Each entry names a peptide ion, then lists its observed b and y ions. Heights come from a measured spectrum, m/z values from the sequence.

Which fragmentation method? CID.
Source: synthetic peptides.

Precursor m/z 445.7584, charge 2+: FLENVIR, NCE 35
630.36, 999 (y5)
261.16, 440 (b2)
501.31, 220 (y4)
288.20, 150 (y2)
390.20, 90 (b3)
175.12, 80 (y1)
603.31, 60 (b5)
716.40, 50 (b6)
372.22, 30 (y6^2)
387.27, 30 (y3)
743.44, 30 (y6)
504.25, 20 (b4)
315.68, 10 (y5^2)

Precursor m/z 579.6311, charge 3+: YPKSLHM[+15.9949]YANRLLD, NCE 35
738.89, 999 (y12^2)
787.41, 866 (y13^2)
864.46, 533 (y7)
701.39, 433 (y6)
726.39, 433 (b6)
674.84, 366 (y11^2)
437.22, 300 (b7^2)
630.36, 300 (y5)
363.70, 266 (b6^2)
554.27, 266 (b9^2)
802.42, 266 (b13^2)
506.25, 233 (y8^2)
745.88, 233 (b12^2)
518.75, 166 (b8^2)
631.32, 166 (y10^2)
1011.49, 166 (y8)
261.12, 100 (b2)
476.25, 100 (b4)
689.34, 100 (b11^2)
247.13, 67 (y2)
389.22, 67 (b3)
516.31, 67 (y4)
589.33, 33 (b5)
611.29, 33 (b10^2)

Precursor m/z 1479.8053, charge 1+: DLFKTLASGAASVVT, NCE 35
1360.75, 999 (b14)
1261.68, 749 (b13)
1075.58, 280 (b11)
1004.54, 160 (b10)
1162.61, 160 (b12)
789.45, 140 (b7)
876.48, 100 (b8)
1364.78, 100 (y14)
718.41, 60 (b6)
1104.63, 50 (y12)
1251.69, 50 (y13)
933.50, 40 (b9)
976.53, 30 (y11)
605.33, 20 (b5)
762.40, 20 (y9)
504.28, 10 (b4)

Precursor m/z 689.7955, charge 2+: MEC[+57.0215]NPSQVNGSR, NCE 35
844.43, 999 (y8)
559.75, 440 (y10^2)
632.22, 430 (b5)
532.28, 370 (y5)
535.16, 330 (b4)
433.22, 310 (y4)
958.47, 300 (y9)
946.38, 290 (b8)
660.34, 180 (y6)
1118.50, 140 (y10)
319.17, 130 (y3)
421.12, 130 (b3)
624.28, 120 (y11^2)
747.37, 110 (y7)
847.31, 110 (b7)
261.09, 70 (b2)
1060.42, 70 (b9)
719.25, 60 (b6)
422.72, 40 (y8^2)
1117.44, 40 (b10)
262.15, 30 (y2)
374.19, 20 (y7^2)
1204.47, 20 (b11)
1247.54, 20 (y11)

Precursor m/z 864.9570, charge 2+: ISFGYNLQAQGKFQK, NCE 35
764.90, 999 (y13^2)
806.45, 609 (y7)
808.41, 529 (y14^2)
1161.64, 430 (y10)
607.36, 400 (y5)
691.36, 400 (y12^2)
934.51, 350 (y8)
1047.59, 320 (y9)
422.24, 230 (y3)
735.41, 200 (y6)
1307.67, 160 (b12)
1454.74, 150 (b13)
791.90, 140 (b14^2)
1122.56, 140 (b10)
662.85, 130 (y11^2)
795.40, 120 (b7)
550.33, 110 (y4)
682.32, 110 (b6)
923.46, 90 (b8)
1381.72, 90 (y12)
1324.70, 80 (y11)
581.32, 70 (y10^2)
994.50, 70 (b9)
1582.80, 60 (b14)
568.28, 50 (b5)
654.34, 50 (b12^2)
1179.58, 50 (b11)
524.30, 40 (y9^2)
727.88, 30 (b13^2)
1528.79, 30 (y13)
275.17, 20 (y2)
405.21, 20 (b4)